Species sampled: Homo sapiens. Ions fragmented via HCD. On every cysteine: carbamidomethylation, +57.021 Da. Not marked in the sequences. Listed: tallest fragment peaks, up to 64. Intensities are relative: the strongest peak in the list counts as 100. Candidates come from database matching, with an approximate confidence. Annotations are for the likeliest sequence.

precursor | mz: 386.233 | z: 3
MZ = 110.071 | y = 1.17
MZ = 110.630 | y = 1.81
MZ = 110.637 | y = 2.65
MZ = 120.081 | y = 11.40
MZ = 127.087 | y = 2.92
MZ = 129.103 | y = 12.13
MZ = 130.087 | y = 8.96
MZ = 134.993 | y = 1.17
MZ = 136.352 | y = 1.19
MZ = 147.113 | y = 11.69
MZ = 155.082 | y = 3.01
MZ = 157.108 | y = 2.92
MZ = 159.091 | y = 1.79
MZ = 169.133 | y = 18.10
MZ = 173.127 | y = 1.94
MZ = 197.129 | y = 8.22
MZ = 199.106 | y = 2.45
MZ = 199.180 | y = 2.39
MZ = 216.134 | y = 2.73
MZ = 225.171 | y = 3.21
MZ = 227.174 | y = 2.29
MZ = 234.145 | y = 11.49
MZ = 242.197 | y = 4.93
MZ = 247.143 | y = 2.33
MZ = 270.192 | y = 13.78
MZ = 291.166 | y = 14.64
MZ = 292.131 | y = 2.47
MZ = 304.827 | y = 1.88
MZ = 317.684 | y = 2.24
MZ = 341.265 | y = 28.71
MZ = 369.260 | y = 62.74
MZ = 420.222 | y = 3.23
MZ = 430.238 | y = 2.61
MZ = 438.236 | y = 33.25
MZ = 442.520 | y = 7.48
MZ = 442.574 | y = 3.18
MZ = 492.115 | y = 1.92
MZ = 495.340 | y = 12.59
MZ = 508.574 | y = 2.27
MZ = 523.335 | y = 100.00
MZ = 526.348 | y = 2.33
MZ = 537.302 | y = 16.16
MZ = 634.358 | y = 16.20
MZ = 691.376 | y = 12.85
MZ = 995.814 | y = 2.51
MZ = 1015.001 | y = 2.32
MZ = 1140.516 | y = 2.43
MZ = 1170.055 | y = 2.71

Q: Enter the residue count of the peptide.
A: 11 residues.

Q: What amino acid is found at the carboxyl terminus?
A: Lysine (K)

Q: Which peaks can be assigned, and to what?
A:
147.11 → y1 +K
234.15 → y2 +S
291.17 → y3 +G
438.24 → y4 +F
537.30 → y5 +V
634.36 → y6 +P
317.68 → y6^2
691.38 → y7 +G
270.19 → b2 +RL
369.26 → b3 +V
523.34 → b5 +PG
129.10 → y1-H2O
130.09 → y1-NH3
216.13 → y2-H2O
420.22 → y4-H2O
127.09 → b2-NH3^2
242.20 → a2
341.27 → a3
495.34 → a5
155.08 → PG internal
169.13 → VP-CO internal
197.13 → VP internal
247.14 → VF internal
292.13 → FGS internal
120.08 → F immonium

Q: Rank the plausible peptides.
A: RLVPGPVFGSK
How sure: very high

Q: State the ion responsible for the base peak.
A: m/z 523.335 is labelled b5, which refers to the first 5 residues (RLVPG), charge 1+.

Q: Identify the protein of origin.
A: Vesicular integral-membrane protein VIP36 (LMAN2, Q12907), residues 141 to 151.